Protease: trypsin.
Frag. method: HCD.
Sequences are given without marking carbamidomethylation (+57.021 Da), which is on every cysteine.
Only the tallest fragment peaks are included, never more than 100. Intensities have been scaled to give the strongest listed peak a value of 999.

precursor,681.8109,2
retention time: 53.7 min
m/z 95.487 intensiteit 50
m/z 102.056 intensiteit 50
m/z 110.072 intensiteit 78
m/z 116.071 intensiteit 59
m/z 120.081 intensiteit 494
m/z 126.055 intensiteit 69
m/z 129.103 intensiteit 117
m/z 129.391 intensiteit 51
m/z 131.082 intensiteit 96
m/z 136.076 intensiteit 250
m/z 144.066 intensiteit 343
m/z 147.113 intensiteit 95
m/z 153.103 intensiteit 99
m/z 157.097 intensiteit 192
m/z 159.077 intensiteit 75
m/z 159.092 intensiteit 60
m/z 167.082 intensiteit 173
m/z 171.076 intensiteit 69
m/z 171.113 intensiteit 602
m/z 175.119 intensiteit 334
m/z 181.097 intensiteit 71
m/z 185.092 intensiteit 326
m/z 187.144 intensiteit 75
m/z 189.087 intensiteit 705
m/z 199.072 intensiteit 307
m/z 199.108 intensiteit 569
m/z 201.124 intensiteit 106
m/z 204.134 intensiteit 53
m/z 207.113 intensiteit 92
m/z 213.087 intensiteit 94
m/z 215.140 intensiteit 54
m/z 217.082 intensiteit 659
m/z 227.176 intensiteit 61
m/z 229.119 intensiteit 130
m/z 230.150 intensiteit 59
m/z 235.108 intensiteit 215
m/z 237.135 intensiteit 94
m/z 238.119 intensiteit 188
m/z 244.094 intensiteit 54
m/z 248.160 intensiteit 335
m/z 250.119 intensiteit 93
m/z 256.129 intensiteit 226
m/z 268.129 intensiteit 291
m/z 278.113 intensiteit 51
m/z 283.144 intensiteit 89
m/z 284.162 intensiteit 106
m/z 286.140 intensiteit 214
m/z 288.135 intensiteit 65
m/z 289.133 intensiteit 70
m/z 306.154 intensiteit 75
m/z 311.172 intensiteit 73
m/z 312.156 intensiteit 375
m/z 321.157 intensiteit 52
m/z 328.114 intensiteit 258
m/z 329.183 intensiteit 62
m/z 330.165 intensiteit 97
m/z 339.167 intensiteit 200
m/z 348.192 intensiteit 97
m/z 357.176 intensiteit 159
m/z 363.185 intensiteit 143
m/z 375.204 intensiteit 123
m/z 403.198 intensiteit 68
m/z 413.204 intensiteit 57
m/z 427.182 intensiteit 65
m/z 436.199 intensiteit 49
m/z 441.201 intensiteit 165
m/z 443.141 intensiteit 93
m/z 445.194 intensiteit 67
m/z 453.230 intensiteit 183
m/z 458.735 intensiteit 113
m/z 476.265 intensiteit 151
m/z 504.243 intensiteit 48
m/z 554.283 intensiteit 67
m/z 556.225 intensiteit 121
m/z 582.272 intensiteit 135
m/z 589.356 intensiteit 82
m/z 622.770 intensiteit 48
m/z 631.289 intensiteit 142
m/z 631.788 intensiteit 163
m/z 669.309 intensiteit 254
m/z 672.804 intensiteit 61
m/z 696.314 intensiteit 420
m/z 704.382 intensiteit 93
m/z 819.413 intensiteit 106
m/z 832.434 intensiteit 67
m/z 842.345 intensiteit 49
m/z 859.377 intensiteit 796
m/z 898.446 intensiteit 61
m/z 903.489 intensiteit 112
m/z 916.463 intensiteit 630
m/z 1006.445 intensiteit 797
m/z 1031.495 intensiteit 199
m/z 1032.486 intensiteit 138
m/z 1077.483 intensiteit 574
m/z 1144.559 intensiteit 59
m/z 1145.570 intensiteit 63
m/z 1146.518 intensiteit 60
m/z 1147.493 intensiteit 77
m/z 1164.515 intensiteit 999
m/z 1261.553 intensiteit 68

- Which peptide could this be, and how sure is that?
  TPSAFYNEFMR (confidence 99%)

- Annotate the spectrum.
  Imm-E at 102.06; Imm-F at 120.08; internal SA-CO at 131.08; Imm-Y at 136.08; internal PS-CO at 157.10; internal SA at 159.08; internal PS-H2O at 167.08; a_2 at 171.11; y_1 at 175.12; b_2-H2O at 181.10; internal PS at 185.09; b_2 at 199.11; internal PSA-H2O at 238.12; internal NE at 244.09; internal YN-CO at 250.12; internal PSA at 256.13; b_3-H2O at 268.13; internal YN at 278.11; b_3 at 286.14; y_2-NH3 at 289.13; a_4 at 329.18; b_4-H2O at 339.17; b_4 at 357.18; internal PSAF at 403.20; y_3-NH3 at 436.20; y_3 at 453.23; b_5 at 504.24; y_4 at 582.27; y_10-NH3++ at 622.77; y_10++ at 631.29; y_10++ isotope at 631.79; prec-H2O++ at 672.80; y_5 at 696.31; y_6-NH3 at 842.35; y_6 at 859.38; y_7 at 1006.45; y_8 at 1077.48; y_9-NH3 at 1147.49; y_9 at 1164.52
Further peaks fit a co-eluting peptide: DTLDPDDLLDTK, 2+, precursor 680.83. Ions: y_1 at 147.11; b_2 at 217.08; y_2 at 248.16; b_3 at 330.17; y_3 at 363.19; b_4 at 445.19; y_5 at 589.36; y_6 at 704.38; y_7 at 819.41; y_8 at 916.46; y_9 at 1031.50